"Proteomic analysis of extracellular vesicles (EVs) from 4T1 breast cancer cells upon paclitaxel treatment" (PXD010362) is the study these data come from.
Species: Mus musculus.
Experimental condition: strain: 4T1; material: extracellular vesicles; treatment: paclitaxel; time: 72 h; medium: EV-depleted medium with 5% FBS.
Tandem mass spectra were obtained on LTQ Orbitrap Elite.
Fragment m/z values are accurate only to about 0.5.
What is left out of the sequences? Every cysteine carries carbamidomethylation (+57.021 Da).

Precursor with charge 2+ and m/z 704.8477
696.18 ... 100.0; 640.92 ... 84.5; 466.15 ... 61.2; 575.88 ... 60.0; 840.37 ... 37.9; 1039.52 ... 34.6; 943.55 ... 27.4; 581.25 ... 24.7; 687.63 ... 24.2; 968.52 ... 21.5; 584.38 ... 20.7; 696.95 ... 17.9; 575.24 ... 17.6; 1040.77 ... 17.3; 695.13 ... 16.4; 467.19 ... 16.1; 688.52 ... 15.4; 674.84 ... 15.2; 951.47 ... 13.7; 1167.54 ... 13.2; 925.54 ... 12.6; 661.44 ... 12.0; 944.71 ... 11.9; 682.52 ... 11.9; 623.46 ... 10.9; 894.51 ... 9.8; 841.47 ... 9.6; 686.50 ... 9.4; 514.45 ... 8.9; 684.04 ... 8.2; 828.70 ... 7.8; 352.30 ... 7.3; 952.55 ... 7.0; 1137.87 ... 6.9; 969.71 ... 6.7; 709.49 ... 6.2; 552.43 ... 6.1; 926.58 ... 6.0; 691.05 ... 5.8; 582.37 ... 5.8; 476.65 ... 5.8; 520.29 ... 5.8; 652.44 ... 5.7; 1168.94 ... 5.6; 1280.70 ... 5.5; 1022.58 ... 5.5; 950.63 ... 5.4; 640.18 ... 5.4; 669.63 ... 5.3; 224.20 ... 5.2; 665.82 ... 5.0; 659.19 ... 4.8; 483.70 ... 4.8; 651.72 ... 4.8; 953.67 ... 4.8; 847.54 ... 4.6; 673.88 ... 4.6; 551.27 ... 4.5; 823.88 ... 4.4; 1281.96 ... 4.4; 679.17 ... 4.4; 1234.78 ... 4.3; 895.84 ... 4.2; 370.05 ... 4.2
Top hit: KLQAQMKDCMR
Conf.: 99%
Modifications: only the fixed ones
Molecular formula: C56H101N19O17S3
Matched intensity: 61%
Backbone bonds with an ion: 7 of 10
Order not shown by the fragments: M6-K7, C9-R11
Annotation:
* 224.20 = b(2)-H2O
* 352.30 = b(3)-H2O
* 466.15 = y(3)
* 467.19 = y(3) iso1
* 520.29 = y(8)^2
* 551.27 = b(5)-H2O
* 575.24 = y(9)-H2O^2
* 581.25 = y(4)
* 582.37 = y(4) iso1
* 584.38 = y(9)^2
* 640.92 = y(10)^2
* 682.52 = b(6)-H2O
* 696.18 = parent-H2O^2
* 840.37 = y(6)
* 841.47 = y(6) iso1
* 925.54 = b(8)-H2O
* 943.55 = b(8)
* 944.71 = b(8) iso1
* 951.47 = y(7)-NH3
* 952.55 = y(7)-NH3 iso1
* 968.52 = y(7)
* 969.71 = y(7) iso1
* 1039.52 = y(8)
* 1167.54 = y(9)
* 1280.70 = y(10)